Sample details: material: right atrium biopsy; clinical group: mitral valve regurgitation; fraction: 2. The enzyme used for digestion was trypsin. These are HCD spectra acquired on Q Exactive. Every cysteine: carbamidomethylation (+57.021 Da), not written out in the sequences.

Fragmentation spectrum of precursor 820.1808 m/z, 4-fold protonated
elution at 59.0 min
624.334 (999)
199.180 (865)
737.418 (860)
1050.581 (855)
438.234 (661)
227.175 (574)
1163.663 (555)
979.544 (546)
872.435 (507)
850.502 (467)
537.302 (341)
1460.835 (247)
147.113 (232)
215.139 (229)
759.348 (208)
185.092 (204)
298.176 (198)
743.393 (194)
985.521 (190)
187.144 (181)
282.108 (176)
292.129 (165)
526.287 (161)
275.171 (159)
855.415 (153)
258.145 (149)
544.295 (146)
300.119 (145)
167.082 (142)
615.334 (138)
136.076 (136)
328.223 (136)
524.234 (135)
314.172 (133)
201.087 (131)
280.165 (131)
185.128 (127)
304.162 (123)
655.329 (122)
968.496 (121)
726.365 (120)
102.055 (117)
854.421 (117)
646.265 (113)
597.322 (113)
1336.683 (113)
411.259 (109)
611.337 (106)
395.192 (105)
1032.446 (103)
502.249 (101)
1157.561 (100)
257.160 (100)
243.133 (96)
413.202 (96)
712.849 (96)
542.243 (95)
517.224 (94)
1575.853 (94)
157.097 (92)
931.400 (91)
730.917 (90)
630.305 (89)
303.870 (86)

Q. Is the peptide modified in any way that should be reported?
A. No, nothing to report.

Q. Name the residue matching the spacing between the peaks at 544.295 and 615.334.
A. It works out to 71.039, which fits alanine (A) (residue mass 71.037).

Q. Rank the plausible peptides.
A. IITSEAQELGDTTTLEDPSIIAEILSVYQK 99%

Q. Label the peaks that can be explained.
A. y1 +K at 147.113 | y2 +Q at 275.171 | y3 +Y at 438.234 | y4 +V at 537.302 | y5 +S at 624.334 | y6 +L at 737.418 | y7 +I at 850.502 | y8 +E at 979.544 | y9 +A at 1050.581 | y10 +I at 1163.663 | y13 +PSI at 1460.835 | y13++ at 730.917 | y14 +D at 1575.853 | b2 +II at 227.175 | b3 +T at 328.223 | b5 +SE at 544.295 | b6 +A at 615.334 | b7 +Q at 743.393 | b8 +E at 872.435 | b9 +L at 985.521 | b11 +GD at 1157.561 | y2-H2O at 257.160 | y2-NH3 at 258.145 | b5-H2O at 526.287 | b6-H2O at 597.322 | b7-NH3 at 726.365 | b8-H2O at 854.421 | b8-NH3 at 855.415 | b9-NH3 at 968.496 | a2 at 199.180 | internal PS-CO at 157.097 | internal PS-H2O at 167.082 | internal PS at 185.092 | internal IA at 185.128 | internal IT-CO at 187.144 | internal EA at 201.087 | internal IT at 215.139 | internal EL at 243.133 | internal PSI-H2O at 280.165 | internal DPS-H2O at 282.108 | internal YQ at 292.129 | internal PSI at 298.176 | internal DPS at 300.119 | internal IAE at 314.172 | internal PSII at 411.259 | internal DPSI at 413.202 | internal PSIIAE at 611.337 | E immonium at 102.055 | Y immonium at 136.076

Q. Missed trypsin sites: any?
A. None.

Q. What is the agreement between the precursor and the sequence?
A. Using the theoretical m/z of 820.1789, one obtains an error of +2.3 ppm.

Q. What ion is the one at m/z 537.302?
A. Identity of m/z 537.302: y4 - the last 4 residues (VYQK), charge 1+.

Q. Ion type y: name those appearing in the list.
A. y1, y2, y3, y4, y5, y6, y7, y8, y9, y10, y13 and y14.